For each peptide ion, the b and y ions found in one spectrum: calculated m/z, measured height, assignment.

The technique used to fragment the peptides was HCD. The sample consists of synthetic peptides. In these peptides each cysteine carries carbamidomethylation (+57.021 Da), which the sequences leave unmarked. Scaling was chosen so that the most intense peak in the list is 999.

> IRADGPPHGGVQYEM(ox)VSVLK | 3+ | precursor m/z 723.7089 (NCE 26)
147.113	369	y1
260.197	399	y2
270.192	47	b2
305.669	453	b6(2+)
354.195	83	b7(2+)
359.265	72	y3
422.725	999	b8(2+)
446.297	184	y4
451.236	603	b9(2+)
456.257	960	b4
479.746	546	b10(2+)
513.278	275	b5
529.281	939	b11(2+)
593.310	834	b12(2+)
610.331	92	b6
674.841	285	b13(2+)
739.363	338	b14(2+)
812.880	244	b15(2+)
821.444	195	y7
844.442	362	b8
857.435	638	y16(2+)
862.415	338	b16(2+)
905.931	293	b17(2+)
914.949	163	y17(2+)
950.467	67	y18(2+)
955.465	400	b18(2+)
984.507	389	y8
1012.007	259	b19(2+)
1057.554	79	b11
1112.566	434	y9
1211.634	58	y10
1325.677	480	y12

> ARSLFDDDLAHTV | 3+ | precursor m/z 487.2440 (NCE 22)
110.071	14	H immonium
118.086	27	y1
214.634	5	b4(2+)
219.134	26	y2
228.146	73	b2
270.661	172	y5(2+)
288.169	57	b5(2+)
315.178	28	b3
328.174	74	y6(2+)
345.682	235	b6(2+)
356.193	194	y3
385.688	93	y7(2+)
403.196	199	b7(2+)
427.230	999	y4
428.262	679	b4
443.201	91	y8(2+)
460.709	268	b8(2+)
516.735	43	y9(2+)
517.251	69	b9(2+)
540.314	472	y5
575.330	533	b5
621.299	33	b11(2+)
655.341	391	y6
671.823	43	b12(2+)
690.357	306	b6
770.368	254	y7
805.384	144	b7
885.395	195	y8
920.411	489	b8
1032.463	7	y9
1033.495	10	b9

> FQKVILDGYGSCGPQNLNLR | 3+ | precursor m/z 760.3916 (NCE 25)
175.119	423	y1
276.134	229	b2
288.203	226	y2
402.246	342	y3
404.229	111	b3
427.746	606	y7(2+)
456.257	493	y8(2+)
503.298	177	b4
515.330	269	y4
536.272	450	y9(2+)
579.788	214	y10(2+)
608.299	148	y11(2+)
616.382	277	b5
629.373	298	y5
689.830	139	y12(2+)
718.341	177	y13(2+)
729.466	125	b6
844.493	154	b7
854.484	614	y7
901.514	176	b8
911.506	999	y8
1071.536	454	y9
1121.599	185	b10
1158.568	157	y10
1208.631	203	b11
1215.590	196	y11

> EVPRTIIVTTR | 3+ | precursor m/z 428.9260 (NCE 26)
175.119	20	y1
189.111	5	y3(2+)
229.118	39	b2
238.645	26	y4(2+)
276.167	27	y2
295.187	14	y5(2+)
348.706	4	b6(2+)
377.214	244	y3
402.253	5	y7(2+)
405.248	3	b7(2+)
476.283	365	y4
480.303	14	y8(2+)
528.830	999	y9(2+)
578.364	11	y10(2+)
583.320	9	b5
589.367	207	y5
696.404	36	b6
702.451	3	y6
803.499	7	y7
809.488	19	b7

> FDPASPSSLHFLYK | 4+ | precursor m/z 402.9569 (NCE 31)
147.113	841	y1
263.103	611	b2
310.176	999	y2
354.197	644	y5(2+)
360.155	61	b3
364.534	75	y9(3+)
410.739	173	y6(2+)
423.260	469	y3
431.193	53	b4
497.771	521	y8(2+)
546.298	77	y9(2+)
570.329	958	y4
707.388	603	y5
820.472	172	y6
907.504	169	y7
994.536	191	y8

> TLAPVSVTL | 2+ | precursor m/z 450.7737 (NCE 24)
132.102	999	y1
215.139	401	b2
233.150	956	y2
286.176	120	b3
383.229	80	b4
569.329	168	b6
615.371	134	y6
668.398	287	b7
686.408	134	y7
769.445	249	b8

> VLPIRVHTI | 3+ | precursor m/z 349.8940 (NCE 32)
132.102	834	y1
213.160	406	b2
233.150	991	y2
370.208	172	y3
418.261	738	y7(2+)
625.378	794	y5
738.462	999	y6
835.515	644	y7

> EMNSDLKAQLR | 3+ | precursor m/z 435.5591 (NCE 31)
175.119	128	y1
208.634	2	y3(2+)
244.153	13	y4(2+)
261.090	31	b2
288.203	126	y2
308.200	284	y5(2+)
364.742	564	y6(2+)
416.262	217	y3
422.256	236	y7(2+)
465.772	574	y8(2+)
487.299	999	y4
522.793	767	y9(2+)
577.192	4	b5
588.314	81	y10(2+)
615.394	335	y5
728.478	104	y6
843.505	65	y7
930.537	20	y8
1044.580	4	y9

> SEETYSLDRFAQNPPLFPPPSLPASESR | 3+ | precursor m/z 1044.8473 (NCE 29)
175.119	55	y1
262.151	70	y2
346.124	48	b3
472.246	83	y9(2+)
520.772	558	y10(2+)
569.299	721	y11(2+)
642.833	52	y12(2+)
646.315	156	y6
747.901	235	y14(2+)
771.347	91	b13(2+)
796.428	420	y15(2+)
819.873	128	b14(2+)
846.432	53	y8
868.400	195	b15(2+)
924.942	129	b16(2+)
943.484	233	y9
998.476	201	b17(2+)
1040.537	639	y10
1047.002	124	b18(2+)
1095.529	76	b19(2+)
1137.590	999	y11
1284.658	163	y12
1397.742	153	y13
1494.795	110	y14
1541.687	341	b13
1995.945	83	b17